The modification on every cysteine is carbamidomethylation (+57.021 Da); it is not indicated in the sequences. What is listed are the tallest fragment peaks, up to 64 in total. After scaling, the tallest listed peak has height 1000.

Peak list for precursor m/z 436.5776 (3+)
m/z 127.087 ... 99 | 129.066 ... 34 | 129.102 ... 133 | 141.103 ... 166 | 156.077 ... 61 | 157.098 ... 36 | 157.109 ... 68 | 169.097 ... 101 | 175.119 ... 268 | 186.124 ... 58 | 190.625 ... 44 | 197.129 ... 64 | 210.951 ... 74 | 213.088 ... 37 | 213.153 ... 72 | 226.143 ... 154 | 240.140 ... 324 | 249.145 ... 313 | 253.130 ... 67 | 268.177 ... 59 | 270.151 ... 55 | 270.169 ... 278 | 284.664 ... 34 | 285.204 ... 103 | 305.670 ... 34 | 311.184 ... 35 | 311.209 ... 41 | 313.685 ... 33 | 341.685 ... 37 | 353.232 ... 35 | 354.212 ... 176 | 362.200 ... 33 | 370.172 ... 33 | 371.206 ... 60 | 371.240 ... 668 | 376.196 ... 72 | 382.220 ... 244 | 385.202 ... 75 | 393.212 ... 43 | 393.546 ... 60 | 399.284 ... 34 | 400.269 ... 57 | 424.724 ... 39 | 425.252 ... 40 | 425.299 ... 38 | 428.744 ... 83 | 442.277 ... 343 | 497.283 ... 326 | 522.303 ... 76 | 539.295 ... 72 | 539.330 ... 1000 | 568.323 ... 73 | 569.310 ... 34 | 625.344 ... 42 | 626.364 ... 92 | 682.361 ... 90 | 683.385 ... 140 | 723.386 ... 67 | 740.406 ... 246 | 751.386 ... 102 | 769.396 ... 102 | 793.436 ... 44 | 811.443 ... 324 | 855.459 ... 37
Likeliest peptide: RKPN[Deamidated]AGGSPAPVR
Certainty: almost certain, 99%
Molecular formula: C55H94N20O17; Error: +0.3 ppm; Share of listed intensity explained: 78%; Source protein: MAP7 domain-containing protein 1 (MAP7D1, Q3KQU3)
Peaks accounted for: 175.119 -> y1, 371.240 -> y3, 186.124 -> y3++, 442.277 -> y4, 539.330 -> y5, 270.169 -> y5++, 626.364 -> y6, 313.685 -> y6++, 683.385 -> y7, 740.406 -> y8, 811.443 -> y9, 285.204 -> b2, 497.283 -> b4, 249.145 -> b4++, 568.323 -> b5, 284.664 -> b5++, 625.344 -> b6, 682.361 -> b7, 341.685 -> b7++, 769.396 -> b8, 385.202 -> b8++, 157.109 -> y1-H2O, 353.232 -> y3-H2O, 354.212 -> y3-NH3, 425.252 -> y4-NH3, 522.303 -> y5-NH3, 723.386 -> y8-NH3, 793.436 -> y9-H2O, 268.177 -> b2-NH3, 240.140 -> b4-H2O++, 751.386 -> b8-H2O, 376.196 -> b8-H2O++, 424.724 -> b9-H2O++, 129.066 -> internal-AG, 141.103 -> internal-PA-CO, 169.097 -> internal-PA, 197.129 -> internal-PV, 213.088 -> internal-PN[Deamidated]

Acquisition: The sample analysed here came from Homo sapiens. The peptides result from digestion with trypsin. The data were collected using HCD fragmentation.